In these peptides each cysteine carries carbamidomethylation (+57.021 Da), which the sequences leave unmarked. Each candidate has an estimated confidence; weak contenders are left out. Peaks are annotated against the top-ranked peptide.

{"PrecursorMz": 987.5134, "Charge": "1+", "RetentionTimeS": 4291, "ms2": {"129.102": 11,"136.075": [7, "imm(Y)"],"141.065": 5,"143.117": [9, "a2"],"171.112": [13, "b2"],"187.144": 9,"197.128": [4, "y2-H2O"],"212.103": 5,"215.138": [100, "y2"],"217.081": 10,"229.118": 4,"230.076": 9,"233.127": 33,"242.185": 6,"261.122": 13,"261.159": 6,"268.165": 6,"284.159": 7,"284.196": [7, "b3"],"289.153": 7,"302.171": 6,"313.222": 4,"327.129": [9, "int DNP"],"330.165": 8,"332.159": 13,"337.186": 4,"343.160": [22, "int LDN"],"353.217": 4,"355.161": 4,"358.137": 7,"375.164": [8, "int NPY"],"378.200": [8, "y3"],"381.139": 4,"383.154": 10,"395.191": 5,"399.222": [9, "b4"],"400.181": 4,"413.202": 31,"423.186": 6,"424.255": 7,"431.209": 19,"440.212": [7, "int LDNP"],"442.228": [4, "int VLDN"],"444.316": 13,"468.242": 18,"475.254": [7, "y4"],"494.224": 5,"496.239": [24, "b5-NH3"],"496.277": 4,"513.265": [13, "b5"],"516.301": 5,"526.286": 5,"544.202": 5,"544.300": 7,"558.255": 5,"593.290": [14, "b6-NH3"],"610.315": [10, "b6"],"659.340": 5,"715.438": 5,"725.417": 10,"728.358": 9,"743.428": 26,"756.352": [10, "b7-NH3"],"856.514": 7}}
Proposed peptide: AVLDNPYPV, probability 99%
Formula: C46H70N10O14
Calculated monoisotopic mass: 986.5073 Da
Precursor error: -1.2 ppm
Intensity explained: 42%
Backbone bonds with an ion: 6 of 8
From protein: Glutathione synthetase (GSS, P48637)
Measured neutral mass: 986.506 Da

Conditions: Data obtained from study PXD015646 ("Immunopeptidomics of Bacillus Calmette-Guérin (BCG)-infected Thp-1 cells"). The study looks for mycobacterial peptides presented by HLA molecules on THP-1 macrophages infected with BCG, to find new tuberculosis vaccine antigens. HLA class I (W6/32) peptides were eluted from infected cells under several conditions (live or heat-killed BCG, with or without IFN-gamma plus anti-IL10, harvested at 1 or 7 days). Each sample was split into two HPLC fraction pools. Conditions of this sample: organism: Homo sapiens infected with Mycobacterium bovis BCG; strain: THP-1; material: macrophage-like cells (PMA-differentiated); treatment: infection with BCG-GFP; extract: HLA class I-bound peptides (W6/32 immunoprecipitation); fraction: pooled odd HPLC fractions. The peptides went into the measurement without being digested by a protease. Instrument = Orbitrap Fusion Lumos.